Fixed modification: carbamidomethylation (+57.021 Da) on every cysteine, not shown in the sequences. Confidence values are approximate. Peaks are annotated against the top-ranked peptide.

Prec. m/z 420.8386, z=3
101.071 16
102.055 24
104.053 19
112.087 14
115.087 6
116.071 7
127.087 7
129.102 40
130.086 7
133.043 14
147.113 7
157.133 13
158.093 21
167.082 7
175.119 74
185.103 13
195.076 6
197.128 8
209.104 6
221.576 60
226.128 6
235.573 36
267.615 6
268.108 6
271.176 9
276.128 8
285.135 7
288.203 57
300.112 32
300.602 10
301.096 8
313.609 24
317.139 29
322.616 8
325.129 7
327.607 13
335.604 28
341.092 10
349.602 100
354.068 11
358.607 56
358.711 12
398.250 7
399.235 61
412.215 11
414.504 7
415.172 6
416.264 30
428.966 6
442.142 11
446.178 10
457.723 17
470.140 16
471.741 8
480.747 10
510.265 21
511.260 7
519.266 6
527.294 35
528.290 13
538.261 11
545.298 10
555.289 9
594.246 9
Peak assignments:
mz,ion
175.119,y(1)
288.203,y(2)
416.264,y(3)
317.139,b(2)
470.140,b(3)
235.573,b(3)(2+)
301.096,b(4)(2+)
358.607,b(5)(2+)
158.093,y(1)-NH3
271.176,y(2)-NH3
398.250,y(3)-H2O
399.235,y(3)-NH3
527.294,y(4)-H2O
300.112,b(2)-NH3
349.602,b(5)-H2O(2+)
133.043,a(1)
442.142,a(3)
101.071,Imm-Q
102.055,Imm-E
104.053,Imm-M
112.087,Imm-R-NH3
Rank 1: CREMDEQIR plus an aluminium ion in place of three protons (+23.958 Da), site not determined (90%)
Neutral mass: 1259.494 Da

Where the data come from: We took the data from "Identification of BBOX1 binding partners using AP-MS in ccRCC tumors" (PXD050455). Species sampled: Homo sapiens. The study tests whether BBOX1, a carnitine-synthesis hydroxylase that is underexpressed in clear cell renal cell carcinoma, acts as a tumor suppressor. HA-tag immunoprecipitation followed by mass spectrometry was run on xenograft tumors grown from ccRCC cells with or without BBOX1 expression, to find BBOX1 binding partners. The enzyme used for digestion was trypsin. The peptide ions were fragmented by HCD; the mass spectrometer was Q Exactive HF.